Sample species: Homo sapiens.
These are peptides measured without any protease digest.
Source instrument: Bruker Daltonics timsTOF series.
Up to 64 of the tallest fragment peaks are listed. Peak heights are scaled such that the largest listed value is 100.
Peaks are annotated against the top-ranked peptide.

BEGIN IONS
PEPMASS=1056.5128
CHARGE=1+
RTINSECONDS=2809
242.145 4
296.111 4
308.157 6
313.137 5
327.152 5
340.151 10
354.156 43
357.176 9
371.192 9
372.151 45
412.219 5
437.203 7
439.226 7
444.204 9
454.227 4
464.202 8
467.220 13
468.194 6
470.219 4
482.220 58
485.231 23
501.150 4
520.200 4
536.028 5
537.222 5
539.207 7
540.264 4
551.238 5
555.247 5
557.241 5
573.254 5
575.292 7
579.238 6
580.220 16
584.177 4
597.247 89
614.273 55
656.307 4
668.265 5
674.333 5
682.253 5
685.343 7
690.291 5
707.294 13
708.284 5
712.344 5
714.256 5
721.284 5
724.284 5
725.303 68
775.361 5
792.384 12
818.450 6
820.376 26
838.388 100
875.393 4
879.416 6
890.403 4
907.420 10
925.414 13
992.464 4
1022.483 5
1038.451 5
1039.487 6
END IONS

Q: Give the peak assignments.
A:
mz,ion
242.145,int(IQ)
354.156,b3
357.176,int(IQD)
371.192,int(EIQ)
372.151,int(QDQ)
444.204,int(DQLS)
454.227,a4
464.202,b4-H2O
482.220,b4
485.231,int(IQDQ)
575.292,y5
579.238,b5-H2O
580.220,b5-NH3
597.247,b5
685.343,y6-H2O
707.294,b6-H2O
708.284,b6-NH3
725.303,b6
820.376,b7-H2O
838.388,b7
907.420,b8-H2O
925.414,b8
1039.487,p-NH3

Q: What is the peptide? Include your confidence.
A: (-17.03)-QEIQDQLSL - firm, 99%

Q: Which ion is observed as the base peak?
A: The peak at m/z 838.388 is b7: the first 7 residues (QEIQDQL), charge 1+.

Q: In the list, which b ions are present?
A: b3, b4, b5, b6, b7 and b8.

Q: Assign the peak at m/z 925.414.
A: Peak m/z 925.414 -> b8: the first 8 residues (QEIQDQLS), charge 1+.